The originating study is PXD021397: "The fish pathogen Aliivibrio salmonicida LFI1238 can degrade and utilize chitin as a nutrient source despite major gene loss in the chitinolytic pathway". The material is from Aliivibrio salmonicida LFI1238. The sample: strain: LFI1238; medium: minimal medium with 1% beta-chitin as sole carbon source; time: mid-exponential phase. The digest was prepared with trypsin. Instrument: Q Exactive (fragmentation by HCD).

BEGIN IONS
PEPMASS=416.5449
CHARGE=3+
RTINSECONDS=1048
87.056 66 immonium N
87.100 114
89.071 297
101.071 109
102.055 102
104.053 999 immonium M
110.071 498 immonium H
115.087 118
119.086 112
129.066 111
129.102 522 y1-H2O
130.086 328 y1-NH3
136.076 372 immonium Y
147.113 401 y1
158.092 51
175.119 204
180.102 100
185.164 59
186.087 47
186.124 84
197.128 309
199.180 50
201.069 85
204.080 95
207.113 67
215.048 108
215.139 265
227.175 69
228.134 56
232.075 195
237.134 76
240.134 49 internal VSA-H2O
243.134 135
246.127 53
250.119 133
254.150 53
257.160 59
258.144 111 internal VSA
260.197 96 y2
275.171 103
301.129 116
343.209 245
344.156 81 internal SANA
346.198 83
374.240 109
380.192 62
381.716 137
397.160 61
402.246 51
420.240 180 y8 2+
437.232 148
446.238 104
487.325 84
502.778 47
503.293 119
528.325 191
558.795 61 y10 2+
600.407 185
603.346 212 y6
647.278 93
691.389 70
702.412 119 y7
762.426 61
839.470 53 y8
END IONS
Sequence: MNYHVSANALK
ID confidence: very high, 99%
Molecular formula: C54H86N16O16S
Matched intensity: 44%
Bonds covered: 6 of 10
Taxon: Aliivibrio salmonicida